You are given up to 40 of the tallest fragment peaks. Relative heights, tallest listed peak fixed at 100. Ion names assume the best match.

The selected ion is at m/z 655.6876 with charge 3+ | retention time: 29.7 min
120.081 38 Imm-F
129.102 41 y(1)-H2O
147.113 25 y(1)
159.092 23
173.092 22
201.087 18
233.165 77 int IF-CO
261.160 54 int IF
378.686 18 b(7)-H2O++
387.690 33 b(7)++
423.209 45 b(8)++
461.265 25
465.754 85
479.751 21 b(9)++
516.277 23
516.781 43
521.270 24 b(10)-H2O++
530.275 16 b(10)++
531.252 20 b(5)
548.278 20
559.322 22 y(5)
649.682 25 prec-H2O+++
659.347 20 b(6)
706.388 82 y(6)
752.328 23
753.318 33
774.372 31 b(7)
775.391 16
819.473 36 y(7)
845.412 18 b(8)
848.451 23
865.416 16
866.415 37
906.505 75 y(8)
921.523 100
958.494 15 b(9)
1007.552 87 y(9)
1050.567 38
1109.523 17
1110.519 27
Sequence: TRDASKDALTSIFNGQIK 99%
Molecular formula: C84H141N25O29 | Calculated mass: 1964.0327 Da | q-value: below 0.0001 | Protein match: Glutamine amidotransferase class-II (Amuc_0458, B2UNI4) | Position in protein: 71-88 | Species: Akkermansia muciniphila | Measured neutral mass: 1964.041 Da | Residues whose order the peaks leave open: T1-S5, N14-I17

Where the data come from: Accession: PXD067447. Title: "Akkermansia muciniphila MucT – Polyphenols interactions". Sample from Akkermansia muciniphila ATCC BAA-835. Proteolytic enzyme: trypsin. The instrument in this experiment was Orbitrap Exploris 480; ions were fragmented by HCD.